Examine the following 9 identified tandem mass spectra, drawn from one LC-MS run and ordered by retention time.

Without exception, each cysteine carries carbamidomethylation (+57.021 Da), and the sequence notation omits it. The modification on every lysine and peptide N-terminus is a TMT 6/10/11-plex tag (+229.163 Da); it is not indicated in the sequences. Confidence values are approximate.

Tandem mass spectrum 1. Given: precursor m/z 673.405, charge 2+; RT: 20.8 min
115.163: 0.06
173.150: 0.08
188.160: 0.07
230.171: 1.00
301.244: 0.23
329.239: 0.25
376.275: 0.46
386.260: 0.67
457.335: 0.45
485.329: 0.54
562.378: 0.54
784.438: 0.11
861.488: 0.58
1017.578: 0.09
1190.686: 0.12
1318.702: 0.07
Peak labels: intact tag at 230.171, a1 at 301.244, b1 at 329.239, y1 at 376.275, b2 at 386.260, a3 at 457.335, b3 at 485.329, y3 at 562.378, b6 at 784.438, y6 at 861.488, y8 at 1017.578
Matches:
1) VGVPSDSVK [99%]
Modified residues: only the fixed ones
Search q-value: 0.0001
Organism: Danio rerio

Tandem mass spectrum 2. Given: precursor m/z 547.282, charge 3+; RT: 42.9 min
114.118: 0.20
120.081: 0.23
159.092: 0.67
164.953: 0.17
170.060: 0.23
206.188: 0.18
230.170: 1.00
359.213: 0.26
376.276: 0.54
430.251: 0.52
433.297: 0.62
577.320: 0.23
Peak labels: immonium F at 120.081, immonium W at 159.092, intact tag at 230.170, b1 at 359.213, y1 at 376.276, b2 at 430.251, y2 at 433.297, b3 at 577.320
Matches:
1) EAFEEGEWGK [99%]
Modified residues: only the fixed ones
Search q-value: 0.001
Organism: Danio rerio

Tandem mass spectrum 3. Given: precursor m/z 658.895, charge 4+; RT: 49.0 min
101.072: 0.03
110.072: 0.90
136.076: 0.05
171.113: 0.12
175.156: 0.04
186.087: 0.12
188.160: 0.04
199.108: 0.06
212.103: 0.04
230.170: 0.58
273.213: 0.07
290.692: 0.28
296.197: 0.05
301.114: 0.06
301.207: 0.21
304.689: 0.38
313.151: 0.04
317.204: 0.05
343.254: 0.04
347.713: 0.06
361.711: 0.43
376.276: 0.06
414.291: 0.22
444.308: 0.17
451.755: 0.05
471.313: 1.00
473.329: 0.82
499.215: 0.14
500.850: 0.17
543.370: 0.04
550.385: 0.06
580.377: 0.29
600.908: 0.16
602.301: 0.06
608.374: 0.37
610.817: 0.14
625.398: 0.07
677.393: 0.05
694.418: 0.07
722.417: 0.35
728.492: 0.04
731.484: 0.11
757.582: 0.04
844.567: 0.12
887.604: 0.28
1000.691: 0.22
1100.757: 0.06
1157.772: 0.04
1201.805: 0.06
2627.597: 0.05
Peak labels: immonium H at 110.072, LG internal at 171.113, NA internal at 186.087, PT internal at 199.108, NP internal at 212.103, intact tag at 230.170, a1 at 273.213, NAD internal at 301.114, b1 at 301.207, b4 2+ at 304.689, NPT internal at 313.151, b5 2+ at 361.711, y1 at 376.276, b2 at 414.291, y4 2+ at 444.308, b7-H2O 2+ at 451.755, b3 at 471.313, y2 at 473.329, PTNAD internal at 499.215, y5 2+ at 500.850, y6 2+ at 550.385, a4 at 580.377, y7 2+ at 600.908, b10-NH3 2+ at 602.301, b4 at 608.374, b10 2+ at 610.817, a5 at 694.418, b5 at 722.417, y4 at 887.604, y5 at 1000.691
Matches:
1) ALGHNPTNADVLTVLGKPK [99%]
Modified residues: only the fixed ones
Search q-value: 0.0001
Organism: Danio rerio

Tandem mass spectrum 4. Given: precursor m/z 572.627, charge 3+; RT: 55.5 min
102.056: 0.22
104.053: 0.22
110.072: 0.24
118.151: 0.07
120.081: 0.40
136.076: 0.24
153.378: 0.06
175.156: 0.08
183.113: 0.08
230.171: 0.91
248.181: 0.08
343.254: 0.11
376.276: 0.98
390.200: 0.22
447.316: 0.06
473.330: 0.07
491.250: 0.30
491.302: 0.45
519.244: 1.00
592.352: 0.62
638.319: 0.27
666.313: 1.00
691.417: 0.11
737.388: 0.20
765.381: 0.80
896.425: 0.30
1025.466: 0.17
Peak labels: immonium E at 102.056, immonium M at 104.053, immonium F at 120.081, intact tag at 230.171, y1 at 376.276, b1 at 390.200, a2 at 491.250, y2 at 491.302, b2 at 519.244, y3 at 592.352, a3 at 638.319, b3 at 666.313, y4 at 691.417, a4 at 737.388, b4 at 765.381, b5 at 896.425, b6 at 1025.466
Matches:
1) CEFVMEVTDK [99%]
Modified residues: only the fixed ones
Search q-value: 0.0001
Organism: Danio rerio

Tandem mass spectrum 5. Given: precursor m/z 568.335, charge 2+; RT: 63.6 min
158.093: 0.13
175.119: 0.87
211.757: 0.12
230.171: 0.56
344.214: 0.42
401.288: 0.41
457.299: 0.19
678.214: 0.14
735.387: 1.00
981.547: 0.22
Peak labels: y1-NH3 at 158.093, y1 at 175.119, intact tag at 230.171, b1 at 344.214, y3 at 401.288, b2 at 457.299, b4 at 735.387
Matches:
1) NIYDILR [95%]
Modified residues: only the fixed ones
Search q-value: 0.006

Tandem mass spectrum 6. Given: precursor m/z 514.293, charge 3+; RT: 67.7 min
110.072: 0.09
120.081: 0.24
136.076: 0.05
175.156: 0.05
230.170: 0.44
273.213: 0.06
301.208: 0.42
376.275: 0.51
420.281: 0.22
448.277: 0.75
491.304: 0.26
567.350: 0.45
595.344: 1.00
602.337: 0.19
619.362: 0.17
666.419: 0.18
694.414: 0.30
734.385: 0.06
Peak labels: immonium F at 120.081, intact tag at 230.170, a1 at 273.213, b1 at 301.208, y1 at 376.275, a2 at 420.281, b2 at 448.277, y2 at 491.304, a3 at 567.350, b3 at 595.344, y3-NH3 at 602.337, y3 at 619.362, a4 at 666.419, b4 at 694.414, y4 at 734.385
Matches:
1) AFFVIDQDK [99%]
Modified residues: only the fixed ones
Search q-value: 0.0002
Organism: Danio rerio

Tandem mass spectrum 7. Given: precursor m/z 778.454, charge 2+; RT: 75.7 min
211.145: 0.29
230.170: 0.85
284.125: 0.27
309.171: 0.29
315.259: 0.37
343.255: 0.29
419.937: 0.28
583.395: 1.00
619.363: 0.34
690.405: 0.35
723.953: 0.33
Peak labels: PL internal at 211.145, intact tag at 230.170, PAD internal at 284.125, a1 at 315.259, b1 at 343.255, y5 at 583.395, b3 at 619.363, b4 at 690.405
Matches:
1) IEFAPADVPLVR [90%]
Modified residues: only the fixed ones
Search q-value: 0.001
Organism: Danio rerio

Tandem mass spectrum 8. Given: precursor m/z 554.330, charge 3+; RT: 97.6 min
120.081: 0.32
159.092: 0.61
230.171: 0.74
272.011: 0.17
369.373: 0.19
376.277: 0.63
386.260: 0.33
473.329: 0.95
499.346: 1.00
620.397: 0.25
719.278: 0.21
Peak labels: immonium F at 120.081, immonium W at 159.092, intact tag at 230.171, y1 at 376.277, b2 at 386.260, y2 at 473.329, b3 at 499.346, y3 at 620.397
Matches:
1) GVLWQEVFPK [99%]
Modified residues: only the fixed ones
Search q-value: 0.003
Organism: Danio rerio

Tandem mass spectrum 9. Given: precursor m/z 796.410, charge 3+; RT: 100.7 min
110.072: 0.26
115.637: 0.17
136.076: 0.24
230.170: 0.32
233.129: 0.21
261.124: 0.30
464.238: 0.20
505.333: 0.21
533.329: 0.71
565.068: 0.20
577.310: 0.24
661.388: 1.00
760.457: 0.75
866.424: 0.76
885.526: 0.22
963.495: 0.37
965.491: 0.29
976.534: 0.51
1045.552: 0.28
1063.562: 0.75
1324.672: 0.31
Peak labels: immonium Y at 136.076, intact tag at 230.170, PY-CO internal at 233.129, PY internal at 261.124, a3 at 505.333, b3 at 533.329, y5 at 577.310, b4 at 661.388, b5 at 760.457, y8 at 866.424, y9 at 965.491, b7 at 976.534, b8-H2O at 1045.552, b8 at 1063.562, y12 at 1324.672
Matches:
1) FGVQVTDSPYVVASMGIMTR [90%]
Modified residues: only the fixed ones
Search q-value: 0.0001
Organism: Danio rerio

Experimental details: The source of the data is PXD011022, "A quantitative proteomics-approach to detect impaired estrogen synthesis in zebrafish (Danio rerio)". The biological source of the sample is Danio rerio. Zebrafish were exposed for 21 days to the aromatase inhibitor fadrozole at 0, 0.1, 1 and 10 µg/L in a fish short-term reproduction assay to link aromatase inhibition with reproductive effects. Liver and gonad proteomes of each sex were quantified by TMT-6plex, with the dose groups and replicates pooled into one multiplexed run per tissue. Recorded for this sample: material: liver; time: 21 days exposure. The proteins were cleaved with trypsin. Mass spectrometer: Q Exactive.